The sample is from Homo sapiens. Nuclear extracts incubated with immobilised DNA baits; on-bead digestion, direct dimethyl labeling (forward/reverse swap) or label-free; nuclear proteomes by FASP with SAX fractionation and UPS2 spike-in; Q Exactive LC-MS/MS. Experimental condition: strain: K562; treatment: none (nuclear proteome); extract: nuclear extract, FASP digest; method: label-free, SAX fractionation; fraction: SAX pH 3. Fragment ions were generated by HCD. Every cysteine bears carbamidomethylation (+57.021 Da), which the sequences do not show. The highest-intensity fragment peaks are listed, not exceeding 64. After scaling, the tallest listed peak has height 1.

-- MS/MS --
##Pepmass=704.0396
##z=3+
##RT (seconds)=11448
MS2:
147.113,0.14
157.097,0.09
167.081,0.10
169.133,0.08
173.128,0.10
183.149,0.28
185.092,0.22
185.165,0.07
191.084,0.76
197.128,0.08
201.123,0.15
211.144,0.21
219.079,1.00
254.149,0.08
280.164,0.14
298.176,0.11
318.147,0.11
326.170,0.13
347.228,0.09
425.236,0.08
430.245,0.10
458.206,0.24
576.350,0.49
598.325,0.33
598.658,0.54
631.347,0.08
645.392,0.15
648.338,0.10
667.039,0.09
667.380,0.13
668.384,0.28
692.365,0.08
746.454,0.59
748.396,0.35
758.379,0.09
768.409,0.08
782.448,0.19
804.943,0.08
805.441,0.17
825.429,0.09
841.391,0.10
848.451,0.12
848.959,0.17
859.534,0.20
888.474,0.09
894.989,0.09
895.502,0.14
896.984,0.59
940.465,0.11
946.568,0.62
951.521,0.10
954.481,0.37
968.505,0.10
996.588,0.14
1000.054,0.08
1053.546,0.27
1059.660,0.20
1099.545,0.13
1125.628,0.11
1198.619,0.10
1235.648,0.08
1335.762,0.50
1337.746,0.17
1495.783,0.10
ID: SMVPSICPLETLHNALSLK - confident
PTMs: only the fixed ones
Elemental formula: C92H156N24O28S2
Mass error: +0.3 ppm
Bond coverage: 12 of 18
Protein: Inositol hexakisphosphate and diphosphoinositol-pentakisphosphate kinase 2 (PPIP5K2, O43314)
Protein positions: 1123-1141
Species: Homo sapiens
Precursor neutral mass: 2109.097 Da
Marked peaks: 147.113 [y1] | 347.228 [y3] | 645.392 [y6] | 782.448 [y7] | 996.588 [y9] | 1125.628 [y10] | 1335.762 [y12] | 668.384 [y12^2] | 1495.783 [y13] | 748.396 [y13^2] | 804.943 [y14^2] | 848.451 [y15^2] | 896.984 [y16^2] | 598.325 [y16^3] | 631.347 [y17^3] | 219.079 [b2] | 318.147 [b3] | 888.474 [y16-NH3^2] | 191.084 [a2] | 280.164 [int PSI-H2O] | 298.176 [int PSI] | 458.206 [int PSIC] | 598.658 [y16^3 iso1] | 848.959 [y15^2 iso1]
Probably co-isolated: LPVMYLMDSIVK (2+), giving 211.144 [b2] | 692.365 [y6] | 968.505 [y8] | 1099.545 [y9] | 1198.619 [y10]